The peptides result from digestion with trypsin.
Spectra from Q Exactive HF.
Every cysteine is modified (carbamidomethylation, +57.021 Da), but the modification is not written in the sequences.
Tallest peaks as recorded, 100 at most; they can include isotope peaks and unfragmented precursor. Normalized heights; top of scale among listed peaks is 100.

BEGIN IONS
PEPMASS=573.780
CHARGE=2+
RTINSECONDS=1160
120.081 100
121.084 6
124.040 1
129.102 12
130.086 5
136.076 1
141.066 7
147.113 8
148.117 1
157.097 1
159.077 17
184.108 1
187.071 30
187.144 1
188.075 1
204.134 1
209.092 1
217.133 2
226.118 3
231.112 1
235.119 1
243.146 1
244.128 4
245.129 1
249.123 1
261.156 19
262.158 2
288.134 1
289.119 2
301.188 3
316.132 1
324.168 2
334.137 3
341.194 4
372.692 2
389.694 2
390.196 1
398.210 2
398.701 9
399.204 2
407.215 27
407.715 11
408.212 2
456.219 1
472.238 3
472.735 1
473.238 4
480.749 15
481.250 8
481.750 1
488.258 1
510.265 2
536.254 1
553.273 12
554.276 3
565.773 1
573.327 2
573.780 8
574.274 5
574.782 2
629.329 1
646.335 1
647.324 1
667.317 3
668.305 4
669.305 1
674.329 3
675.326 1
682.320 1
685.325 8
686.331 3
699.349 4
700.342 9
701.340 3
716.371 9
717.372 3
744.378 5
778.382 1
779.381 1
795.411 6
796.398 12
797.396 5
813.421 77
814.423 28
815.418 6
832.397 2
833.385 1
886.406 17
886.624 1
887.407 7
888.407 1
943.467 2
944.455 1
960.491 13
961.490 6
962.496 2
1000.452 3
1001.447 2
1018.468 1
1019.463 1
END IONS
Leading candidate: GEFPSRPDNK
Conf.: high
Elemental formula: C49H75N15O17
Precursor neutral mass: 1145.545 Da
Residues whose order the peaks leave open: G1-E2, S5-R6, P7-D8
Interpreted peaks:
120.081: immonium F
121.084: immonium F+i
129.102: y1-H2O
130.086: y1-NH3
147.113: y1
148.117: y1+i
159.077: a2
187.071: b2
188.075: b2+i
217.133: internal FP-CO
243.146: y2-H2O
244.128: y2-NH3
245.129: internal FP
261.156: y2
262.158: y2+i
316.132: b3-H2O
334.137: b3
341.194: internal PSR
398.210: y7-H2O^2
398.701: y7-NH3^2
399.204: y7-NH3^2+i
407.215: y7^2
407.715: y7^2+i
456.219: internal SRPD
472.238: y8-NH3^2
473.238: y4
480.749: y8^2
481.250: y8^2+i
481.750: y8^2+2i
553.273: internal PSRPD
554.276: internal PSRPD+i
573.780: p^2
646.335: a6
667.317: internal PSRPDN
674.329: b6
675.326: b6+i
699.349: y6-NH3
716.371: y6
717.372: y6+i
795.411: y7-H2O
796.398: y7-NH3
797.396: y7-NH3+i
813.421: y7
814.423: y7+i
886.406: b8
887.407: b8+i
888.407: b8+2i
943.467: y8-NH3
960.491: y8
961.490: y8+i
962.496: y8+2i
1000.452: b9
1001.447: b9+i